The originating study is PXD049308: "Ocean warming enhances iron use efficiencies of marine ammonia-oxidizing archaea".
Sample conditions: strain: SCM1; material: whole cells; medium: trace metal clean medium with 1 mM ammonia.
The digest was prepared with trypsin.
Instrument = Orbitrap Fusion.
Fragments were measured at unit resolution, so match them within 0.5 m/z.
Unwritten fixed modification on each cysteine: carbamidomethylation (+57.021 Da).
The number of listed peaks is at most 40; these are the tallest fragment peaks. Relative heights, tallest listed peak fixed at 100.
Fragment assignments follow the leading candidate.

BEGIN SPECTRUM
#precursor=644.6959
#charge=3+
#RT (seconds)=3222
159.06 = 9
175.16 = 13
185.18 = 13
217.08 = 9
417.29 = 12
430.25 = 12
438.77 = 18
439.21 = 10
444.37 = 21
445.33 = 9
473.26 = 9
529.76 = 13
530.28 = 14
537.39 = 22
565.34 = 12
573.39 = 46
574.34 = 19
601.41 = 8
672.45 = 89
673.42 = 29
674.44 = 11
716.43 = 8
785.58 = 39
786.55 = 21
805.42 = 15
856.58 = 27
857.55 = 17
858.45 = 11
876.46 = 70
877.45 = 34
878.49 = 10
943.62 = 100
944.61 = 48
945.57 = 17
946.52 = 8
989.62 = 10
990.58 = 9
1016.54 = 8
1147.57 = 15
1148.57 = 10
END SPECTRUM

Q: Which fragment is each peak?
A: 175.16: y1 | 438.77: b10^2 | 444.37: y4 | 537.39: b6 | 565.34: b13-18^2 | 573.39: y5 | 672.45: y6 | 785.58: y7 | 786.55: y7+i | 805.42: b9 | 856.58: y8 | 857.55: y8+i | 876.46: b10 | 877.45: b10+i | 943.62: y9 | 944.61: y9+i | 989.62: b11 | 1147.57: b13 | 1148.57: b13+i

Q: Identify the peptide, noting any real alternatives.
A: GATVHAPGNAISAIVEAVVR
P(correct): 99%
Not ruled out: none close

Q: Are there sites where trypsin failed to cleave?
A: The peptide contains none.